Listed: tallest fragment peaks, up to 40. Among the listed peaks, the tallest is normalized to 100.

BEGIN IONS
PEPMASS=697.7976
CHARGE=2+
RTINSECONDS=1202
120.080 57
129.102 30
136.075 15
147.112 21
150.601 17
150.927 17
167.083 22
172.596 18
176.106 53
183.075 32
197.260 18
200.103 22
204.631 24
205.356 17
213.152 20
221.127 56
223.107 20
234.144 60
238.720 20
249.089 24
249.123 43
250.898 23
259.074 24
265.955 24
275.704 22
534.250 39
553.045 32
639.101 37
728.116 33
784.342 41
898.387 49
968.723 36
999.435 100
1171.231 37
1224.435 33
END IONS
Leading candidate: FTM(ox)TNSYANDSK [high]
PTMs: oxidation on M3; Chemical formula: C58H87N15O23S; Precursor mass error: -1.0 ppm; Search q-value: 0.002; From protein: Vacuolar membrane protein YNL058C (YNL058C, P53947); Protein positions: 122-133
Peak labels:
mz,ion
147.11,y1
234.14,y2
534.25,y5
784.34,y7
898.39,y8
999.44,y9
249.12,b2
129.10,y1-H2O
221.13,a2
249.09,internal TM(ox)
120.08,immonium F
136.08,immonium Y

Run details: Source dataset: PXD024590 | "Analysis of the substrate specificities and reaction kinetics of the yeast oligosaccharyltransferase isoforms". Species: Saccharomyces cerevisiae. Sample conditions: strain: BY4742 derivative; material: purified oligosaccharyltransferase complex; genotype: OST3 complex only (ost6 deletion, OST3 overexpression, OST4-1D4 tag); extract: tryptic peptides, EndoH deglycosylated. The digesting enzyme was trypsin. Fragmentation: HCD; instrument: Q Exactive.